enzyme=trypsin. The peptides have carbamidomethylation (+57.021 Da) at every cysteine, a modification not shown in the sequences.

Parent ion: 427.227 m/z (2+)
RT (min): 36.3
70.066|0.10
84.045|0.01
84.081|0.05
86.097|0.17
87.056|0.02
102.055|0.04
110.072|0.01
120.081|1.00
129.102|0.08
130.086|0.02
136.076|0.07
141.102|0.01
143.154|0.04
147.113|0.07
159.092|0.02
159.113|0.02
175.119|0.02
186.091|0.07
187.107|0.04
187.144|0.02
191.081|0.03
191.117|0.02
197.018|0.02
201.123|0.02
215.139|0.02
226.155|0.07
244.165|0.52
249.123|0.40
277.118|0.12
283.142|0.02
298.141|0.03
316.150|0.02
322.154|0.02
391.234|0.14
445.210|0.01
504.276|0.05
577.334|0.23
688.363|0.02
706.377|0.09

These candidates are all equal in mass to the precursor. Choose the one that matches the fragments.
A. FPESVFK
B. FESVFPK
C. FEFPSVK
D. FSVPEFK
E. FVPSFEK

Final answer: B, FESVFPK.

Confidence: 99%
Annotation:
120.081 Imm-F
244.165 y2
249.123 a2
577.334 y5
391.234 y3
277.118 b2
70.066 Imm-P
706.377 y6
129.102 y1-18
226.155 y2-18
147.113 y1
84.081 Imm-K-17
102.055 Imm-E
187.107 SV internal
298.141 ESV-18 internal
688.363 y6-18
159.113 SV-28 internal
130.086 y1-17
316.150 ESV internal
84.045 Imm-E-18
445.210 b4-18